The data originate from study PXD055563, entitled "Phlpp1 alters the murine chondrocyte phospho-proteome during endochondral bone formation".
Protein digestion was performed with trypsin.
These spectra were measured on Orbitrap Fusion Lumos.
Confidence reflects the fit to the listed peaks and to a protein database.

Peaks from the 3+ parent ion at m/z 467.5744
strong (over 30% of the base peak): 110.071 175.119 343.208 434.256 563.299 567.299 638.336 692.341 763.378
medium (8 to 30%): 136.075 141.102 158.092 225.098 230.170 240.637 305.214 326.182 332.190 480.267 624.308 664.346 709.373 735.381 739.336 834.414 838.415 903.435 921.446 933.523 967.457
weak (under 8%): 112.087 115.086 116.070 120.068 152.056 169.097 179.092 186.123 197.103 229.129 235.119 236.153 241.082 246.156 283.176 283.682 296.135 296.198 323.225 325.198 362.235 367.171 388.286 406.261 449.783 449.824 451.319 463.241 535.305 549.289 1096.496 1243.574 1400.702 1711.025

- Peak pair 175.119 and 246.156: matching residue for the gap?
  With a residue mass of 71.037, alanine (A) matches the gap of 71.037.

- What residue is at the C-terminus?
  That is arginine (R).

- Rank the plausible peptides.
  [+304.2071]-EEEAASHPAR
Est. probability: 0.99
Alternative assignments: -

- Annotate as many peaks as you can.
  343.208 -> y3, 692.341 -> b3, 110.071 -> imm. H, 175.119 -> y1, 563.299 -> b2, 567.299 -> y5, 763.378 -> b4, 638.336 -> y6, 434.256 -> b1, 326.182 -> y3-NH3, 709.373 -> y7, 480.267 -> y4, 834.414 -> b5, 305.214 -> tag ion, 903.435 -> b6-H2O, 664.346 -> a3, 240.637 -> y4++, 225.098 -> internal-SH, 141.102 -> internal-PA-CO, 967.457 -> y9, 921.446 -> b6, 838.415 -> y8, 158.092 -> y1-NH3, 735.381 -> a4, 535.305 -> a2, 169.097 -> internal-PA, 406.261 -> a1, 549.289 -> y5-H2O, 197.103 -> internal-SH-CO, 246.156 -> y2, 325.198 -> y3-H2O, 1400.702 -> precursor, 229.129 -> y2-NH3, 296.135 -> internal-ASH, 463.241 -> y4-NH3, 112.087 -> imm. R-NH3, 367.171 -> internal-AASH, 235.119 -> internal-HP